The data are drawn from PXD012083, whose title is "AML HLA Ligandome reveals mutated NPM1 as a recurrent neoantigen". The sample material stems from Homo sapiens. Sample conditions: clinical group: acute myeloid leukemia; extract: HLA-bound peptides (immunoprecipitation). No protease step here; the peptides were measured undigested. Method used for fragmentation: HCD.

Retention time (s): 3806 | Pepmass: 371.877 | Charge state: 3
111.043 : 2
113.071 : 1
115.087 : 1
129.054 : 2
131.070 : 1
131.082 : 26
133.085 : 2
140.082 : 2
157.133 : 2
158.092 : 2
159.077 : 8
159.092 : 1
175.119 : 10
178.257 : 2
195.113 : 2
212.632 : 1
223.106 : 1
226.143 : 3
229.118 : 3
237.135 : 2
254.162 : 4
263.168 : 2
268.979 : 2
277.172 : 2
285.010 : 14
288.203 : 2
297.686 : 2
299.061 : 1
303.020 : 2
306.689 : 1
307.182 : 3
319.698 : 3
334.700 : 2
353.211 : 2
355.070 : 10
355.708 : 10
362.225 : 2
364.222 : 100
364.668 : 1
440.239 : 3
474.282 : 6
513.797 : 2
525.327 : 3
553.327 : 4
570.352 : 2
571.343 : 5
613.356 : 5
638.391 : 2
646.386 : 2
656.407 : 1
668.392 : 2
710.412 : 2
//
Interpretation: SAIDPRWLR
Confidence: confident, 99%
Chemical formula: C50H80N16O13
Matched intensity: 69%
Bond coverage: 6 of 8
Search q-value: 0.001
Protein match: DNA polymerase delta catalytic subunit (POLD1, P28340)
Position in protein: 73-81
Organism: Homo sapiens
Fragment annotation: a2 at 131.082 | y1-NH3 at 158.092 | b2 at 159.077 | imm(W) at 159.092 | y1 at 175.119 | internal-ID at 229.118 | internal-PR at 254.162 | y2 at 288.203 | y4-NH3 2+ at 307.182 | y5-NH3 2+ at 355.708 | y5 2+ at 364.222 | internal-PRW at 440.239 | y3 at 474.282 | y8 2+ at 513.797 | internal-PRWL at 553.327 | y4-NH3 at 613.356 | y5-NH3 at 710.412